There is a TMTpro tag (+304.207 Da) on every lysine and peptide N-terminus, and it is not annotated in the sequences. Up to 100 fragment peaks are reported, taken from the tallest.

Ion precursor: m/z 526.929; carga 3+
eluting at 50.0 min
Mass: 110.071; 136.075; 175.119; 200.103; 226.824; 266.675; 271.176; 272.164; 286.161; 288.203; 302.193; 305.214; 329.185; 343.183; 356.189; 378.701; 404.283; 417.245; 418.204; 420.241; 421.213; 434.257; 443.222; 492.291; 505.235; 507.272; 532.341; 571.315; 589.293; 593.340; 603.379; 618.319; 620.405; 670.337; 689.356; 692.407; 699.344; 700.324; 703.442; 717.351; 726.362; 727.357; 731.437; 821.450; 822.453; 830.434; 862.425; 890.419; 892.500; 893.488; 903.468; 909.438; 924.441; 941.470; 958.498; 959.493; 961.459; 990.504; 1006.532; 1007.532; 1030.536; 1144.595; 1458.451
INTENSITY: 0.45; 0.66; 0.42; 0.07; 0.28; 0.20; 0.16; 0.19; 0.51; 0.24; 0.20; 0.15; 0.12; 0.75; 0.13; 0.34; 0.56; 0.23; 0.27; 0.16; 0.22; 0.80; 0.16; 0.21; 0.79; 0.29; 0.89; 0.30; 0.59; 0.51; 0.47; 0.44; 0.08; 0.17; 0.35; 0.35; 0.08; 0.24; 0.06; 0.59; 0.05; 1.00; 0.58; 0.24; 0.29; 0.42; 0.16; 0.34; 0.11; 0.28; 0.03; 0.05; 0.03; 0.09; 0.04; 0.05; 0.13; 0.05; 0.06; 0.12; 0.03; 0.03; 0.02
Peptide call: DSYGYALSGGER (prob. 99%)
Molecular formula: C62[13C]7H104N16[15N]2O24
Matched intensity: 30%
Cleavages seen: 9 of 11
Order not shown by the fragments: G9-E11
Marked peaks: 175.12 (y1), 418.20 (y4), 505.24 (y5), 618.32 (y6), 689.36 (y7), 909.44 (y9), 420.24 (b1), 507.27 (b2), 670.34 (b3), 727.36 (b4), 890.42 (b5), 961.46 (b6), 862.43 (a5), 136.08 (immonium Y), 305.21 (tag ion)
Another precursor seems to contribute: EHNAEVTGFIR [z=3] - 288.20 (y2), 492.29 (y4), 571.32 (b2), 593.34 (y5), 692.41 (y6), 821.45 (y7), 1006.53 (y9)

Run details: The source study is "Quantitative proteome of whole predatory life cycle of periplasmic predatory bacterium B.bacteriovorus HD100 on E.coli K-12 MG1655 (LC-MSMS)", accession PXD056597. The biological material was derived from Bdellovibrio bacteriovorus HD100. The sample: strain: HD100 and K-12 MG1655; material: cell pellet; genotype: wild type; medium: Ca/HEPES buffer. The proteins had been digested by trypsin. The peptides were measured on Orbitrap Fusion Lumos.